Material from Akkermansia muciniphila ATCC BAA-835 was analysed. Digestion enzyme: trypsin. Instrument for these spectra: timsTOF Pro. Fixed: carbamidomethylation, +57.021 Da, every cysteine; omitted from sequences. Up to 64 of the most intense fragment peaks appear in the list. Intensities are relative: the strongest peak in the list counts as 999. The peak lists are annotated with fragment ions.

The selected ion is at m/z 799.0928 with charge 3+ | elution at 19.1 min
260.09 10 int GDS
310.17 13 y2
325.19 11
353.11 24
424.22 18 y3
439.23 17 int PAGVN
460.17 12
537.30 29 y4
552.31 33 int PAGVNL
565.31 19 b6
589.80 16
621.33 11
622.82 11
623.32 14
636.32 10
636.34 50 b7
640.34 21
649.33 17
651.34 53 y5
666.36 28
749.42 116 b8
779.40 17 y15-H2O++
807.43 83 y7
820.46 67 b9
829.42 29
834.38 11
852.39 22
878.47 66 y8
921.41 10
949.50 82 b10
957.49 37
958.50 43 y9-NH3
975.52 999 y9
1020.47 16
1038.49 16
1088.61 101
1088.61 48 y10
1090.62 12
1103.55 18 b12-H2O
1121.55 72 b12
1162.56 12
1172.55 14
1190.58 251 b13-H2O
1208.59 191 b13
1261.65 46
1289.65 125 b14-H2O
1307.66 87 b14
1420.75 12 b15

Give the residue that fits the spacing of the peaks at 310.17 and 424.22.
Peak-to-peak difference 114.05; matches asparagine (N), residue mass 114.04.

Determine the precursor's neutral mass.
2394.257 Da; that is (m/z − 1.00728) times 3.

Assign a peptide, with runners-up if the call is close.
GIVASHALAEGDSVIPAGVNLNYK [very strong, 99%]

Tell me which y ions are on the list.
y2, y3, y4, y5, y7, y8, y9 and y10.

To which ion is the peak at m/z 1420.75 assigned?
The peak at m/z 1420.75 is the ion b15, which here means the first 15 residues (GIVASHALAEGDSVI), charge 1+.

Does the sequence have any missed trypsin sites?
No missed sites.